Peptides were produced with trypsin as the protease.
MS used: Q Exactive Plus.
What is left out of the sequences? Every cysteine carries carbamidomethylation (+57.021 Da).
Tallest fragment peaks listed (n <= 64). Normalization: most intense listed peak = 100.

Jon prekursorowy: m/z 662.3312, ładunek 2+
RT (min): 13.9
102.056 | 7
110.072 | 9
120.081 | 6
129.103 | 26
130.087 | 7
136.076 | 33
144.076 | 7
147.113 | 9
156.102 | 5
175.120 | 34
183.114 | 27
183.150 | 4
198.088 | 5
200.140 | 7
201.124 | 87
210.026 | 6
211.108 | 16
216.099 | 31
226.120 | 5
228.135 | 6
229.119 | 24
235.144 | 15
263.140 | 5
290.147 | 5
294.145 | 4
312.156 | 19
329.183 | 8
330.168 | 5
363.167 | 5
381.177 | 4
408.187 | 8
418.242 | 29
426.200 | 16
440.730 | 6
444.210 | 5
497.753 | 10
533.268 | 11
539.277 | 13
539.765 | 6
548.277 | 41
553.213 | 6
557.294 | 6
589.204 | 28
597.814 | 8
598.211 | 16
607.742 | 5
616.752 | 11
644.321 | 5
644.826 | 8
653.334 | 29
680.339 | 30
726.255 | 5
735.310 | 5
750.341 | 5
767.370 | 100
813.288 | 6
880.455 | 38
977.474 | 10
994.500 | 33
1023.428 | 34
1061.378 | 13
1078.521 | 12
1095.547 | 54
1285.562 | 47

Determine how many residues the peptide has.
11 residues in total.

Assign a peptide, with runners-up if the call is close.
1. EVTNLSFDKDR (confidence 99%)

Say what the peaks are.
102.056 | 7 a1
110.072 | 9 ?
120.081 | 6 immonium F
129.103 | 26 ?
130.087 | 7 ?
136.076 | 33 ?
144.076 | 7 ?
147.113 | 9 ?
156.102 | 5 ?
175.120 | 34 y1
183.114 | 27 ?
183.150 | 4 ?
198.088 | 5 int. TN-H2O
200.140 | 7 int. NL-CO
201.124 | 87 a2
210.026 | 6 ?
211.108 | 16 b2-H2O
216.099 | 31 int. TN
226.120 | 5 ?
228.135 | 6 int. NL
229.119 | 24 b2
235.144 | 15 ?
263.140 | 5 ?
290.147 | 5 y2
294.145 | 4 ?
312.156 | 19 b3-H2O
329.183 | 8 int. TNL
330.168 | 5 b3
363.167 | 5 ?
381.177 | 4 ?
408.187 | 8 ?
418.242 | 29 y3
426.200 | 16 b4-H2O
440.730 | 6 y7 2+
444.210 | 5 b4
497.753 | 10 y8 2+
533.268 | 11 y4
539.277 | 13 ?
539.765 | 6 y9-NH3 2+
548.277 | 41 y9 2+
553.213 | 6 ?
557.294 | 6 b5
589.204 | 28 ?
597.814 | 8 y10 2+
598.211 | 16 ?
607.742 | 5 ?
616.752 | 11 ?
644.321 | 5 b6
644.826 | 8 ?
653.334 | 29 ?
680.339 | 30 y5
726.255 | 5 ?
735.310 | 5 ?
750.341 | 5 y6-NH3
767.370 | 100 y6
813.288 | 6 ?
880.455 | 38 y7
977.474 | 10 y8-NH3
994.500 | 33 y8
1023.428 | 34 ?
1061.378 | 13 ?
1078.521 | 12 y9-NH3
1095.547 | 54 y9
1285.562 | 47 ?

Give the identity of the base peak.
The m/z 767.370 peak is y6, meaning the last 6 residues (SFDKDR), charge 1+.